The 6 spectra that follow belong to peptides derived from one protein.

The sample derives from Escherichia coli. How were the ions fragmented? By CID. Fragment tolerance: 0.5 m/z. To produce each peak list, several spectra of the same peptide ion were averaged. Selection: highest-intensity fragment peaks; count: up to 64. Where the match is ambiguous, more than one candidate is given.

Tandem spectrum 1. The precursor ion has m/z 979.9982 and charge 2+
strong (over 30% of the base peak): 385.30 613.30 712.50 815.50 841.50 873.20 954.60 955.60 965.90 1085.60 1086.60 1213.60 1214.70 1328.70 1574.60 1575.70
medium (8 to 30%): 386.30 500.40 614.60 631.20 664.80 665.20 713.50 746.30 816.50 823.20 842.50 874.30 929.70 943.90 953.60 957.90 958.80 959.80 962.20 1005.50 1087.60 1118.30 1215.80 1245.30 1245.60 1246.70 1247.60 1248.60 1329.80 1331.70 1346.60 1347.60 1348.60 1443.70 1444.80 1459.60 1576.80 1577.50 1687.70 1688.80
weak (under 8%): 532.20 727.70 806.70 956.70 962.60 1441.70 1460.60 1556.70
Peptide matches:
1. TLDWDDKMLEVLDIPR - 0.99
Ions assigned: y3 at 385.30 | y4 at 500.40 | y5 at 613.30 | y6 at 712.50 | y7 at 841.50 | y8 at 954.60 | y9 at 1085.60 | y10 at 1213.60 | y11 at 1328.70 | y12 at 1443.70 | y13 2+ at 815.50 | y14 2+ at 873.20 | y15 2+ at 929.70 | b5 at 631.20 | b6 at 746.30 | b8 at 1005.50 | b9 at 1118.30 | b10 at 1247.60 | b11 at 1346.60 | b12 at 1459.60 | b13 at 1574.60 | b14 at 1687.70 | y13-H2O 2+ at 806.70 | b12-H2O at 1441.70 | b13-H2O at 1556.70 | y11 2+ or b11-H2O 2+ at 664.80 | y3 iso1 at 386.30 | y6 iso1 at 713.50 | y7 iso1 at 842.50 | y8 iso1 at 955.60 | y9 iso1 at 1086.60 | y10 iso1 at 1214.70 | b10 iso1 at 1248.60 | y11 iso1 at 1329.80 | b11 iso1 at 1347.60 | y12 iso1 at 1444.80 | b12 iso1 at 1460.60 | b13 iso1 at 1575.70 | b14 iso1 at 1688.80

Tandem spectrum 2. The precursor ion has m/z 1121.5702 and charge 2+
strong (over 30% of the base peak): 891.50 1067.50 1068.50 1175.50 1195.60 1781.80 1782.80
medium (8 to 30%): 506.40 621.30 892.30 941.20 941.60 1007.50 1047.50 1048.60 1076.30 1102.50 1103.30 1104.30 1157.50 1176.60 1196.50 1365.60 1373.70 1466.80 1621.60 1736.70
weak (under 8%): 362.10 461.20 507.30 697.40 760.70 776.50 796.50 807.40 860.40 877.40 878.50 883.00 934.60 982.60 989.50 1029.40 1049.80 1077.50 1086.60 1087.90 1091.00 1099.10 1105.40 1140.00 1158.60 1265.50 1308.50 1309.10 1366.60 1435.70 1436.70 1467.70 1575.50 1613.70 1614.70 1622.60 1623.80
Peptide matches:
1. VYVVPAFTGLGAPYWDPYAR - 0.99
Ions assigned: y4 at 506.40 | y5 at 621.30 | y6 at 807.40 | y8 at 1067.50 | y10 at 1195.60 | y11 at 1308.50 | y12 at 1365.60 | y13 at 1466.80 | y14 at 1613.70 | y16 at 1781.80 | y16 2+ at 891.50 | y17 2+ at 941.20 | b3 at 362.10 | b4 at 461.20 | b7 at 776.50 | b8 at 877.40 | b9 at 934.60 | b10 at 1047.50 | b11 at 1104.30 | b12 at 1175.50 | b14 at 1435.70 | b15 at 1621.60 | b16 at 1736.70 | b10-H2O at 1029.40 | b11-H2O at 1086.60 | b12-H2O at 1157.50 | y4 iso1 at 507.30 | b10 iso1 at 1048.60 | y8 iso1 at 1068.50 | b11 iso1 at 1105.40 | b12-H2O iso1 at 1158.60 | b12 iso1 at 1176.60 | y10 iso1 at 1196.50 | y12 iso1 at 1366.60 | b14 iso1 at 1436.70 | y13 iso1 at 1467.70 | y14 iso1 at 1614.70 | b15 iso1 at 1622.60 | y16 iso1 at 1782.80

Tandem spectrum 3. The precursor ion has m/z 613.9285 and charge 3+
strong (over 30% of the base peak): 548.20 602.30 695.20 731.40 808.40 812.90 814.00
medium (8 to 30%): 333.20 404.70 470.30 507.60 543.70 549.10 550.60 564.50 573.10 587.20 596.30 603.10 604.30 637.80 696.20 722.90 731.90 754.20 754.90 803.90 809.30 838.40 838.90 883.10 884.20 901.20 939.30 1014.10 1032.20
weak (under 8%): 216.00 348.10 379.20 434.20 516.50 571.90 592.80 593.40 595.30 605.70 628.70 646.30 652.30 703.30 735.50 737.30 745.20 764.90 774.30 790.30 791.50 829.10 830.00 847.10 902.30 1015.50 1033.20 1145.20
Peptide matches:
1. NTYGTGC(cam)FMLM(ox)NTGEK - 0.99
Ions assigned: y3 at 333.20 | y4 at 434.20 | y5 at 548.20 | y6 at 695.20 | y6 2+ at 348.10 | y7 at 808.40 | y7 2+ at 404.70 | y8 at 939.30 | y8 2+ at 470.30 | y9 2+ at 543.70 | y11 2+ at 652.30 | y13 2+ at 731.40 | y14 2+ at 812.90 | b2 at 216.00 | b3 at 379.20 | b7 at 754.20 | b8 at 901.20 | b9 at 1032.20 | b10 2+ at 573.10 | y7-H2O at 790.30 | y14-H2O 2+ at 803.90 | b9-H2O 2+ at 507.60 | b11-H2O 2+ at 637.80 | b13-H2O 2+ at 745.20 | b15-H2O 2+ at 838.40 | y5 iso1 at 549.10 | y6 iso1 at 696.20 | y7 iso1 at 809.30 | b8 iso1 at 902.30 | b9 iso1 at 1033.20

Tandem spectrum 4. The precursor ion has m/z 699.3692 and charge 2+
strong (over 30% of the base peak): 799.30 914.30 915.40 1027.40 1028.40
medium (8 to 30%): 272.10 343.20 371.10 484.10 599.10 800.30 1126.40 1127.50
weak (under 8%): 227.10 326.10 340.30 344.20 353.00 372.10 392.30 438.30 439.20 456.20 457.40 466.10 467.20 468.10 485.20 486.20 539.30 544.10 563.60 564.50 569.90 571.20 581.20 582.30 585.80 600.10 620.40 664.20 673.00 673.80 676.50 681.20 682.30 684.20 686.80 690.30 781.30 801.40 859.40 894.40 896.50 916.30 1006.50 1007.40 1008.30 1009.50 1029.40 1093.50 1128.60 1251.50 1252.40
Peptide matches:
1. TGLVIDPYFSGTK - 0.99
Ions assigned: y4 at 392.30 | y5 at 539.30 | y7 at 799.30 | y8 at 914.30 | y9 at 1027.40 | y10 at 1126.40 | y10 2+ at 563.60 | y11 2+ at 620.40 | b3 at 272.10 | b4 at 371.10 | b5 at 484.10 | b6 at 599.10 | b8 at 859.40 | b9 at 1006.50 | b12 at 1251.50 | b4-H2O at 353.00 | b5-H2O at 466.10 | b6-H2O at 581.20 | a4 at 343.20 | a5 at 456.20 | parent-H2O 2+ at 690.30 | b4 iso1 at 372.10 | b5-H2O iso1 at 467.20 | b5 iso1 at 485.20 | b6-H2O iso1 at 582.30 | b6 iso1 at 600.10 | y7 iso1 at 800.30 | y8 iso1 at 915.40 | b9 iso1 at 1007.40 | y9 iso1 at 1028.40 | y10 iso1 at 1127.50 | b12 iso1 at 1252.40

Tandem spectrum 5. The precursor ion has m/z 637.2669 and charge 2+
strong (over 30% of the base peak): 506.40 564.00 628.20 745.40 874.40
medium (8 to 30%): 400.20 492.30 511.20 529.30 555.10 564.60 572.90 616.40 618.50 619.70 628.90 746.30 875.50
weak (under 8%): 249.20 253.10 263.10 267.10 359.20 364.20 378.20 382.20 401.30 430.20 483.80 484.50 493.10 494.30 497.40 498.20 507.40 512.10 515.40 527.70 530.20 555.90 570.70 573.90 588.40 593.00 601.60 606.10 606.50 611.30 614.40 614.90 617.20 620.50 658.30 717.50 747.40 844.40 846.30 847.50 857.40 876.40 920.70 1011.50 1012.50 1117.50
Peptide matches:
1. RAMAWEEHDE - 0.99
Ions assigned: y2 at 263.10 | y3 at 400.20 | y4 at 529.30 | y5 at 658.30 | y6 at 844.40 | y9 at 1117.50 | b3 at 359.20 | b4 at 430.20 | b5 at 616.40 | b6 at 745.40 | b7 at 874.40 | b8 at 1011.50 | b8 2+ at 506.40 | b9 2+ at 564.00 | y3-H2O at 382.20 | y4-H2O at 511.20 | b7-NH3 at 857.40 | a5 at 588.40 | parent-H2O 2+ at 628.20 | y3 iso1 at 401.30 | y4-H2O iso1 at 512.10 | y4 iso1 at 530.20 | b6 iso1 at 746.30 | b7 iso1 at 875.50 | b8 iso1 at 1012.50

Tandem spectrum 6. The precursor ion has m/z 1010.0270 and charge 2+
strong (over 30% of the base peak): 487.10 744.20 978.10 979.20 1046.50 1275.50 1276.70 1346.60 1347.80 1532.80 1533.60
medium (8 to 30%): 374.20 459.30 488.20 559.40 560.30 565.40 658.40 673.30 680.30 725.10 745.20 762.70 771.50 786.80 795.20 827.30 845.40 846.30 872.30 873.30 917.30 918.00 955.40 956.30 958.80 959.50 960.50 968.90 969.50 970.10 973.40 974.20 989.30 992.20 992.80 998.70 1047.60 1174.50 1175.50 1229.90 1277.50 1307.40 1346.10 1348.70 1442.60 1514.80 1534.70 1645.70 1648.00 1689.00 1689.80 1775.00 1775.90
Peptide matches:
1. PM(ox)EIWATQSSTLVEVLAK - 0.99
Ions assigned: y5 at 559.40 | y6 at 658.40 | y7 at 771.50 | y8 at 872.30 | y9 at 959.50 | y10 at 1046.50 | y11 at 1174.50 | y12 at 1275.50 | y13 at 1346.60 | y14 at 1532.80 | y15 at 1645.70 | y16 at 1775.00 | b3 at 374.20 | b4 at 487.10 | b5 at 673.30 | b6 at 744.20 | b7 at 845.40 | b8 at 973.40 | y14-H2O at 1514.80 | b7-H2O at 827.30 | b8-H2O at 955.40 | b13-H2O at 1442.60 | b6 iso1 at 745.20 | y9 iso1 at 960.50 | y10 iso1 at 1047.60 | y11 iso1 at 1175.50 | y12 iso1 at 1276.70 | y16 iso1 at 1775.90

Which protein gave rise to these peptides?
Glycerol kinase (glpK, P0A6F3).

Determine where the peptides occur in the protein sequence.
PMEIWATQSSTLVEVLAK (50-67), TGLVIDPYFSGTK (129-141), TLDWDDKMLEVLDIPR (197-212), NTYGTGCFMLMNTGEK (264-279), VYVVPAFTGLGAPYWDPYAR (343-362), RAMAWEEHDE (493-502).

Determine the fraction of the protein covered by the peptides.
19% coverage, from 93 of 502 residues.